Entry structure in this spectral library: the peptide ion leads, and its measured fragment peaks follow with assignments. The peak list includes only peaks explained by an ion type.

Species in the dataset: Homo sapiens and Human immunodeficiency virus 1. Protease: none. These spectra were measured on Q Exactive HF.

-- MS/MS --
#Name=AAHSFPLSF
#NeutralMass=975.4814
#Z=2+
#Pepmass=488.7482
70.065 / 43.6 <immonium P>
86.096 / 58.6 <immonium L/I>
110.071 / 20.6 <immonium H>
115.087 / 6.2 <a2>
120.081 / 87.2 <immonium F>
166.086 / 100.0 <y1>
235.108 / 8.9 <y2-H2O>
253.118 / 54.3 <y2>
262.130 / 3.4 <b3-H2O>
280.140 / 6.5 <b3>
349.162 / 4.6 <b4-H2O>
367.172 / 9.1 <b4>
486.246 / 6.3 <a5>
496.230 / 21.0 <b5-H2O>
514.240 / 18.0 <b5>
593.283 / 4.5 <b6-H2O>
611.292 / 13.8 <b6>
724.377 / 9.7 <b7>
Estimated confidence: confident